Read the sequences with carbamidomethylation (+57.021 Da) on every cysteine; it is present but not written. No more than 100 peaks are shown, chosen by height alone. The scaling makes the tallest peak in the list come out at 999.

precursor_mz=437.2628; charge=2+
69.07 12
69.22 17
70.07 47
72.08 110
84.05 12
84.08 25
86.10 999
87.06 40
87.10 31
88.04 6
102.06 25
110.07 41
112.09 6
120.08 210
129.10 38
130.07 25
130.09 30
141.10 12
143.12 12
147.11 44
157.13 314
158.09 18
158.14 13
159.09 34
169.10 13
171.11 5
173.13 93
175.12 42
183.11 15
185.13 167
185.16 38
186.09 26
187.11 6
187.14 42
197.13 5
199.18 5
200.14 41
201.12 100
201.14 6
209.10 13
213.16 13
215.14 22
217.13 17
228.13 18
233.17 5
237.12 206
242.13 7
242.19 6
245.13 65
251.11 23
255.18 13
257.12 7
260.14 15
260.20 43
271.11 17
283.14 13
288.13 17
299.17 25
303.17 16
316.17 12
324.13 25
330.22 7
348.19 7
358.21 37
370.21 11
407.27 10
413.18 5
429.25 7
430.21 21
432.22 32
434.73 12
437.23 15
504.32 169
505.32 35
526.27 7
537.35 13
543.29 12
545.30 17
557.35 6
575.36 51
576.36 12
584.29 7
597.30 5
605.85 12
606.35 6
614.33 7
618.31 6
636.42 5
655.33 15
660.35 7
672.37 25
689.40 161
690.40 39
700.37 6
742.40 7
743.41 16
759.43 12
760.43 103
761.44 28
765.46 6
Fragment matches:
* 147.11 = y1 +K
* 260.20 = y2 +L
* 407.27 = y3 +F
* 504.32 = y4 +P
* 575.36 = y5 +A
* 689.40 = y6 +N
* 760.43 = y7 +A
* 185.13 = b2 +LA
* 299.17 = b3 +N
* 370.21 = b4 +A
* 614.33 = b6 +PF
* 129.10 = y1-H2O
* 130.09 = y1-NH3
* 242.19 = y2-H2O
* 672.37 = y6-NH3
* 743.41 = y7-NH3
* 597.30 = b6-NH3
* 157.13 = a2
* 141.10 = internal-AP-CO
* 158.09 = internal-AN-CO
* 169.10 = internal-AP
* 186.09 = internal-AN
* 217.13 = internal-PF-CO
* 245.13 = internal-PF
* 257.12 = internal-ANA
* 283.14 = internal-NAP
* 316.17 = internal-APF
* 358.21 = internal-PFL
* 429.25 = internal-APFL
* 430.21 = internal-NAPF
* 70.07 = P immonium
* 84.08 = K-NH3 immonium
* 86.10 = L/I immonium
* 87.06 = N immonium
* 120.08 = F immonium
* 87.10 = L/I immonium isotope
* 158.14 = a2 isotope
* 505.32 = y4 isotope
* 576.36 = y5 isotope
* 690.40 = y6 isotope
* 761.44 = y7 isotope
Peptide call: LANAPFLK - tentative; or LANAPFIK - tentative
The I/L forms fit the peaks equally well.
Measured neutral mass: 872.511 Da

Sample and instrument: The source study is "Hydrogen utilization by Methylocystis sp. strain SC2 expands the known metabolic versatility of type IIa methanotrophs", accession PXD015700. Sample origin: Methylocystis hydrogenophila. Recorded for this sample: strain: SC2; material: cells. The digestion used trypsin. Data were collected on Q Exactive.